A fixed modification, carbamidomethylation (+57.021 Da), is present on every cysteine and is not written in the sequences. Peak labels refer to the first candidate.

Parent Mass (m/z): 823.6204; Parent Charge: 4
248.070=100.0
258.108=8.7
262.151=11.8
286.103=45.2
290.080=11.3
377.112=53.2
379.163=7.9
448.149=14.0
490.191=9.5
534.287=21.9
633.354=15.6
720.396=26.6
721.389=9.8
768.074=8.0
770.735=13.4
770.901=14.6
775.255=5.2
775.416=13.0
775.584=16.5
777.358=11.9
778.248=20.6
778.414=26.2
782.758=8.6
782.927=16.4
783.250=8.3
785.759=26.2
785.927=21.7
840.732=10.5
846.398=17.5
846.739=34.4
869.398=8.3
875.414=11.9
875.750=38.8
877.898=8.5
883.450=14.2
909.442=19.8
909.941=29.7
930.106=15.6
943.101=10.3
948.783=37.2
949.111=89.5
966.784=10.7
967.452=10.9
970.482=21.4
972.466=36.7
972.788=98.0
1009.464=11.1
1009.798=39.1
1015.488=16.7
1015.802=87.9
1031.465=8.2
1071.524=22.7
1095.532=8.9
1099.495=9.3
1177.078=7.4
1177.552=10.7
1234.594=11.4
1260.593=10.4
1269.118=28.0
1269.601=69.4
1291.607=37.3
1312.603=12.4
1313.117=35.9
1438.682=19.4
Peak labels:
- 248.070: b2
- 949.111: y24+++ 13C
- 377.112: b3
- 1291.607: y12
- 948.783: y24+++
- 972.466: y25+++
- 846.739: y21+++ 13C
- 909.941: y15++ 13C
- 1269.118: y21++
- 720.396: y7
- 1071.524: y10
- 534.287: y5
- 970.482: y9
- 909.442: y15++
- 1438.682: y13
- 846.398: y21+++
- 1015.488: y26+++
- 633.354: y6
- 883.450: y8
- 448.149: b4
- 1312.603: y22++
- 875.414: y22+++
- 1234.594: y11
- 1260.593: y21-NH3++
- 1095.532: y18++
- 258.108: internal-EAG
- 1031.465: y17++
- 379.163: internal-AGYS
- 1177.078: y19++
Top hit: SCEAGYSPSYKEDK(gg)HFGYTSYSVSNSVK
Assignment confidence: uncertain, 60%
Could also be: SCEAGYSPSYK(gg)EDKHFGYTSYSVSNSVK (outside chance, 35%)
Measured neutral mass: 3290.452 Da

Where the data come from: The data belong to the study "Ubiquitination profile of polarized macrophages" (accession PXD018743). Derived from Mus musculus. Sample details: material: macrophages; treatment: interleukin-4; extract: K-ε-GG ubiquitin remnant peptide enrichment. The enzyme used for digestion was trypsin. MS/MS on Q Exactive, fragmentation by HCD.